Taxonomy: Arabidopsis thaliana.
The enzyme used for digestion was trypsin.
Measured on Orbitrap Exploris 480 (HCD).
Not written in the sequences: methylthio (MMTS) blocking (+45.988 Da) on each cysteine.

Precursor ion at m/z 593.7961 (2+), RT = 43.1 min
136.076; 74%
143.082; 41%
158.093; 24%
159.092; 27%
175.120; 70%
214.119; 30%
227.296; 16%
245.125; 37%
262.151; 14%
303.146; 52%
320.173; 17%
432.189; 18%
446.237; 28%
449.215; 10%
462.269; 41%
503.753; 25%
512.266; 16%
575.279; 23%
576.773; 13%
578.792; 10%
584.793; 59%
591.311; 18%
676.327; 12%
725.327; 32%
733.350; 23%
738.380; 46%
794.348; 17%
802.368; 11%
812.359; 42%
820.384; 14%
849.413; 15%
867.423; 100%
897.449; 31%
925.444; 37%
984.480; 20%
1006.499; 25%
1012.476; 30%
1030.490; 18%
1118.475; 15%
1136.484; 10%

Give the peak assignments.
136.076 is immonium Y | 158.093 is y1-NH3 | 175.120 is y1 | 245.125 is y2-NH3 | 262.151 is y2 | 303.146 is b2-NH3 | 320.173 is b2 | 432.189 is b3-NH3 | 449.215 is b3 | 462.269 is y4 | 503.753 is y8-NH3^2+ | 512.266 is y8^2+ | 584.793 is prec-H2O^2+ | 591.311 is y5 | 725.327 is b5 | 738.380 is y6 | 794.348 is b6-H2O | 812.359 is b6 | 849.413 is y7-H2O | 867.423 is y7 | 897.449 is a7 | 925.444 is b7 | 984.480 is a8 | 1006.499 is y8-NH3 | 1012.476 is b8

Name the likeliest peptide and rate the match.
YREFESISR (secure)